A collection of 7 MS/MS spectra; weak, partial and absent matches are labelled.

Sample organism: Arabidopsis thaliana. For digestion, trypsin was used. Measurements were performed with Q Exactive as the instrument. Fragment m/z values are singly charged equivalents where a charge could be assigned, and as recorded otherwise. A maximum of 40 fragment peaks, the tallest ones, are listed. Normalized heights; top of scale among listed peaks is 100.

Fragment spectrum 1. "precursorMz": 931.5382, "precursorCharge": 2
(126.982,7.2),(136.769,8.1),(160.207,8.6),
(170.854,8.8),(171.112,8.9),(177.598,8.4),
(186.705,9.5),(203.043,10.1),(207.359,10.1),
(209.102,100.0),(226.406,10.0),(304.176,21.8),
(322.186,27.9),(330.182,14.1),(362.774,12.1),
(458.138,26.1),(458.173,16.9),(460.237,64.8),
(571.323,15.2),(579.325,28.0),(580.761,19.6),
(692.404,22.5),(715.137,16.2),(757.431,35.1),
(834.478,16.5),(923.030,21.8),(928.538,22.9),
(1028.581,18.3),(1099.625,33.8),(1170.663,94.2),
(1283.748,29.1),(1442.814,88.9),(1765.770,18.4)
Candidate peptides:
* HAIVSAIAATAVPALVMAR (90%)
Measured neutral mass: 1861.062 Da
Peak annotations:
209.102: b2
1170.663: y12
757.431: y7
1099.625: y11
1283.748: y13
579.325: b6
322.186: b3
692.404: b7
923.030: p-NH3^2
304.176: b3-H2O
1028.581: y10
834.478: b9
171.112: internal AV

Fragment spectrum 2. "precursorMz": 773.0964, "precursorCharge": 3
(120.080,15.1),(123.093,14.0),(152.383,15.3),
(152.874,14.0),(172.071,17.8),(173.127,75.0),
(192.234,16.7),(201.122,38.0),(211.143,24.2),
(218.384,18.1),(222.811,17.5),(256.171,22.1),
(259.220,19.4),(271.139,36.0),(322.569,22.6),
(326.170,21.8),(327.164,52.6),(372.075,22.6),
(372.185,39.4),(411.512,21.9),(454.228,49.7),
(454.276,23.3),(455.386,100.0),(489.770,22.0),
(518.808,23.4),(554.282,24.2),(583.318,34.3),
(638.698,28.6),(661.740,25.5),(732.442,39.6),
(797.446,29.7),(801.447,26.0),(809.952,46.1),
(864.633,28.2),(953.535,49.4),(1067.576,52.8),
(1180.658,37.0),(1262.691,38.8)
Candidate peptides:
* SLGNVIDPLEVINGVTLEGLHK (90%)
Measured neutral mass: 2316.267 Da
Peak annotations:
173.127: a2
1067.576: y10
454.228: b5-NH3
953.535: y9
809.952: y15^2
372.185: b4
1262.691: y12-NH3
201.122: b2
1180.658: y11
271.139: internal GNV
583.318: y5
797.446: y7
801.447: y15-NH3^2
211.143: internal PL
454.276: y4
326.170: internal IDP
172.071: internal GN

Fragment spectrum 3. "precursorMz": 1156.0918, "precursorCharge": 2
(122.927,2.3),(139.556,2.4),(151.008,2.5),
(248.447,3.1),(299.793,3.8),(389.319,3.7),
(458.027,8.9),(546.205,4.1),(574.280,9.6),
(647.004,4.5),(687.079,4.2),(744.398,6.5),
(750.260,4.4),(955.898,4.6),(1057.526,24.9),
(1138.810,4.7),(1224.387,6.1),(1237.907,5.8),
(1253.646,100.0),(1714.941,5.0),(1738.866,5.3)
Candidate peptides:
* STATNVEIELPVPTDASNPTVR (60%)
* something unlisted (40%)
Measured neutral mass: 2310.169 Da
Peak annotations:
1253.646: y12
1057.526: y10
574.280: b6
744.398: y7

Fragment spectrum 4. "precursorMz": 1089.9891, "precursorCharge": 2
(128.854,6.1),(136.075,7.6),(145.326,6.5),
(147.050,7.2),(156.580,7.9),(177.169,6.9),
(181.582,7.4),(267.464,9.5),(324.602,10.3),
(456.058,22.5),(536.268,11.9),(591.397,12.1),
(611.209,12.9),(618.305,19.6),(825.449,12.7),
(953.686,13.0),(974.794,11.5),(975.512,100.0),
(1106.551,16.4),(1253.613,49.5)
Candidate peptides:
* MSNYDTDVFMPIFDDIQK (90%)
Measured neutral mass: 2177.964 Da
Peak annotations:
975.512: y8
1253.613: y10
618.305: y5
1106.551: y9
611.209: b5
136.075: imm Y

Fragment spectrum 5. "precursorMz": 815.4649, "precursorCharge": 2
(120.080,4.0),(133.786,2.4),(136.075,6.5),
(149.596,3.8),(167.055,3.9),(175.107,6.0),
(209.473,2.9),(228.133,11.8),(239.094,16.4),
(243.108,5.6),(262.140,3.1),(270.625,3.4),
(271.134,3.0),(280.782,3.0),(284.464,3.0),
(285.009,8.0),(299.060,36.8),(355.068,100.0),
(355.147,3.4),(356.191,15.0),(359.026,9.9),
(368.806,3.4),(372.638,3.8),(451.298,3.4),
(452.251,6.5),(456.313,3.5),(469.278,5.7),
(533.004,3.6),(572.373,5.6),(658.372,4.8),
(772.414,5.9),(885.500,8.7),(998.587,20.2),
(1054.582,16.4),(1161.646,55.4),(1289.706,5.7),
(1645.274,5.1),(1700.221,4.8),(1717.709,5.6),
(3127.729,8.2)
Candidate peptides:
* INAGIYLLNPSVLDK (99%)
Measured neutral mass: 1628.915 Da
Peak annotations:
1161.646: y10
998.587: y9
356.191: b4
228.133: b2
885.500: y8
136.075: imm Y
452.251: b5-NH3
772.414: y7
469.278: b5
243.108: internal NAG
658.372: y6
262.140: y2

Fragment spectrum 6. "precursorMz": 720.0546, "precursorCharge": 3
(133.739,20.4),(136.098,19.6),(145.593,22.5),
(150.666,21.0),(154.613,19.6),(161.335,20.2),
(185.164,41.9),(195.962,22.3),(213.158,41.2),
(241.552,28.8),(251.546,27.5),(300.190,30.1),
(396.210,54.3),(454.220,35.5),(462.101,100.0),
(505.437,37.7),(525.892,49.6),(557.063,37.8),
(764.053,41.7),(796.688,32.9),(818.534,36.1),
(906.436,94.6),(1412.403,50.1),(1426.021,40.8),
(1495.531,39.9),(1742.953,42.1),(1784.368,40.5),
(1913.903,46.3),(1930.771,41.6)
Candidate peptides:
* VLSVVGILQDEVDPMVSVMK (60%)
* something unlisted (40%)
Measured neutral mass: 2157.142 Da
Peak annotations:
906.436: y8
396.210: y7^2
185.164: a2
213.158: b2
300.190: b3

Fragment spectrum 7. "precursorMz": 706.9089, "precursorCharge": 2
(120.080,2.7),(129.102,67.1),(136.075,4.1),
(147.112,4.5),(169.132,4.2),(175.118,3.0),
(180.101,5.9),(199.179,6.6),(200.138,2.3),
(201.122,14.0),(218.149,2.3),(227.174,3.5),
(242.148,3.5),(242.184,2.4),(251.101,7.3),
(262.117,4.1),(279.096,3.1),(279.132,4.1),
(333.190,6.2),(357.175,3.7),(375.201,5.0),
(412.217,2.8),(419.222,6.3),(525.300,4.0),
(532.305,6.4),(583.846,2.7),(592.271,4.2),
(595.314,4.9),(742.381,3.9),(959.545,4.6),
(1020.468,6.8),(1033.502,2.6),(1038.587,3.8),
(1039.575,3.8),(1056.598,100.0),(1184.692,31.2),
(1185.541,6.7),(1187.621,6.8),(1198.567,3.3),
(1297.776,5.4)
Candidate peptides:
* DIKPSNLLINSAK (99%)
Measured neutral mass: 1411.803 Da
Peak annotations:
1056.598: y10
129.102: y1-H2O
1184.692: y11
201.122: a2
199.179: internal LL-CO
532.305: y5
419.222: y4
1297.776: y12
959.545: y9
147.112: y1
525.300: internal PSNLL
1039.575: y10-NH3
1038.587: y10-H2O
227.174: internal LL
412.217: internal PSNL
583.846: y11-H2O^2
242.184: internal IK
200.138: y2-H2O
218.149: y2